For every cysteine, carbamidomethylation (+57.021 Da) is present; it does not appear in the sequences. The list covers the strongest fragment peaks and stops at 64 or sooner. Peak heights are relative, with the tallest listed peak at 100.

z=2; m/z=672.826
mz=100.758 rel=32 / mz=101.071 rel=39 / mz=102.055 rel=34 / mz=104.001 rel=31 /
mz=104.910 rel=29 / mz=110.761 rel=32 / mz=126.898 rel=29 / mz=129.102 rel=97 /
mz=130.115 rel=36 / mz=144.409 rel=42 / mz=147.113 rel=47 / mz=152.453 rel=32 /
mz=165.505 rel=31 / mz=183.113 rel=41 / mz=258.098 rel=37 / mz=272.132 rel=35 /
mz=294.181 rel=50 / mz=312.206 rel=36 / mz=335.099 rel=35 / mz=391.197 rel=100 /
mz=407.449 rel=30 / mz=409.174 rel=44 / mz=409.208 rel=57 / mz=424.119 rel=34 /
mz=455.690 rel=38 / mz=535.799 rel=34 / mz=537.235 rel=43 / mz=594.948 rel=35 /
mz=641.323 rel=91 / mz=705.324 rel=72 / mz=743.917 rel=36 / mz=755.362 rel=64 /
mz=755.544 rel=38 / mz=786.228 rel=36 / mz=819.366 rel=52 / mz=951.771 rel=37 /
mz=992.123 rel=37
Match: EPISVNPAQM(ox)DK (fairly confident)
Modifications: oxidation on M10
Chemical formula: C56H93N15O21S
Bonds covered: 5 of 11
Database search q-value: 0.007
Protein match: Carbonic anhydrase (cahz, A0A671VMP8)
Protein's organism: Sparus aurata
Identified fragments:
mz=100.758 rel=32 annotation=? / mz=101.071 rel=39 annotation=immonium Q / mz=102.055 rel=34 annotation=a1 / mz=104.001 rel=31 annotation=? /
mz=104.910 rel=29 annotation=? / mz=110.761 rel=32 annotation=? / mz=126.898 rel=29 annotation=? / mz=129.102 rel=97 annotation=y1-H2O /
mz=130.115 rel=36 annotation=? / mz=144.409 rel=42 annotation=? / mz=147.113 rel=47 annotation=y1 / mz=152.453 rel=32 annotation=? /
mz=165.505 rel=31 annotation=? / mz=183.113 rel=41 annotation=? / mz=258.098 rel=37 annotation=? / mz=272.132 rel=35 annotation=? /
mz=294.181 rel=50 annotation=? / mz=312.206 rel=36 annotation=? / mz=335.099 rel=35 annotation=? / mz=391.197 rel=100 annotation=? /
mz=407.449 rel=30 annotation=? / mz=409.174 rel=44 annotation=y3 / mz=409.208 rel=57 annotation=b4-H2O / mz=424.119 rel=34 annotation=? /
mz=455.690 rel=38 annotation=? / mz=535.799 rel=34 annotation=? / mz=537.235 rel=43 annotation=y4 / mz=594.948 rel=35 annotation=? /
mz=641.323 rel=91 annotation=y6-CH4SO / mz=705.324 rel=72 annotation=y6 / mz=743.917 rel=36 annotation=? / mz=755.362 rel=64 annotation=y7-CH4SO /
mz=755.544 rel=38 annotation=? / mz=786.228 rel=36 annotation=? / mz=819.366 rel=52 annotation=y7 / mz=951.771 rel=37 annotation=? /
mz=992.123 rel=37 annotation=?

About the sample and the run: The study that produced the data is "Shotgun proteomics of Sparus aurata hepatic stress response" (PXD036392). The sample derives from Sparus aurata. Conditions of this sample: material: liver; trial: overcrowding; time: 54 days. Digestion enzyme: trypsin. Acquired on Q Exactive.